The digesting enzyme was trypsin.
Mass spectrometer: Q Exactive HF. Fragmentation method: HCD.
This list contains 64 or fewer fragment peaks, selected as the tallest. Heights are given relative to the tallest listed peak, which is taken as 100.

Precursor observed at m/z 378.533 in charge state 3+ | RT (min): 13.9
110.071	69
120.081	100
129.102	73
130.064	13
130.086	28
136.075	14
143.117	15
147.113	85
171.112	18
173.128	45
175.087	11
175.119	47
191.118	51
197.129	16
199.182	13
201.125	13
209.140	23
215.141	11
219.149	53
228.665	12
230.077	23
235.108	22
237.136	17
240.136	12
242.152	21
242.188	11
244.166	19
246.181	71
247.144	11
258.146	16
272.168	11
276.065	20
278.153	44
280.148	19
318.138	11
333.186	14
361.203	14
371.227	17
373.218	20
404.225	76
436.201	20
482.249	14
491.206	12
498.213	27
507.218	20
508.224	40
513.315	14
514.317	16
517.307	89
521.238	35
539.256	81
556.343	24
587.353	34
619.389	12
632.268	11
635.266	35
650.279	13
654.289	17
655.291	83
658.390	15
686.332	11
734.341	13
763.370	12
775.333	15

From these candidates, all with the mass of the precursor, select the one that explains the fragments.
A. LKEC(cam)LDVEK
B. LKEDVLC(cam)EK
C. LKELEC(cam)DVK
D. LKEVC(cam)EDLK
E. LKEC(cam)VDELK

C - LKELEC(cam)DVK. Matched b and y ions per candidate: 4 for A, 4 for B, 8 for C, 4 for D and 4 for E.

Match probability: 99%
Assigned peaks: y1 147.113, y1-H2O 129.102, y2 246.181, y4 521.238, y1-NH3 130.086, b7-NH3++ 436.201, b3 371.227, y3 361.203, y5 650.279, y6 763.370, y5-H2O 632.268, b2 242.188